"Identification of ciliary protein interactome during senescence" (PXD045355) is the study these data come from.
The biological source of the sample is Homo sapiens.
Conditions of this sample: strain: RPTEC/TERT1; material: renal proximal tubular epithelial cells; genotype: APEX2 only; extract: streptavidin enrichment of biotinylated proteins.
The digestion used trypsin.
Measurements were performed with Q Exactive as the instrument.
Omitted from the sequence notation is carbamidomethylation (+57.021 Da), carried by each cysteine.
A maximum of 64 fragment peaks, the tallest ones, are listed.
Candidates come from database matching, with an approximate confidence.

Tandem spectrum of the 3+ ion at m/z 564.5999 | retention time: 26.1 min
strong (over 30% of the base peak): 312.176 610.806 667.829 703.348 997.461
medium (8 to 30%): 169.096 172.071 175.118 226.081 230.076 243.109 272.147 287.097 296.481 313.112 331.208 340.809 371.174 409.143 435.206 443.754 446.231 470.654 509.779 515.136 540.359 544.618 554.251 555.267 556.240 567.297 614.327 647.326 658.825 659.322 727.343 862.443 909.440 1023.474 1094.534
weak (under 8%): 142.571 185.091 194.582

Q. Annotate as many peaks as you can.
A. y1 +R 175.12, y2 +H 312.18, y4 +QD 555.27, y7 +PPL 862.44, y8^2 +R 509.78, y9^2 +D 567.30, y10^2 +S 610.81, y11^2 +N 667.83, y12^2 +A 703.35, b3 +GGG 172.07, b4 +D 287.10, y11-H2O^2 658.83, y11-NH3^2 659.32, internal-GGD 230.08

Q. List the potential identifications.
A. GGGDANSDRPPLQDHR, 99%

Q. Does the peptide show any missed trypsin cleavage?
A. Zero missed sites.

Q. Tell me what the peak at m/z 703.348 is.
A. The peak at m/z 703.348 comes from y12^2, that is, the last 12 residues (ANSDRPPLQDHR), charge 2+.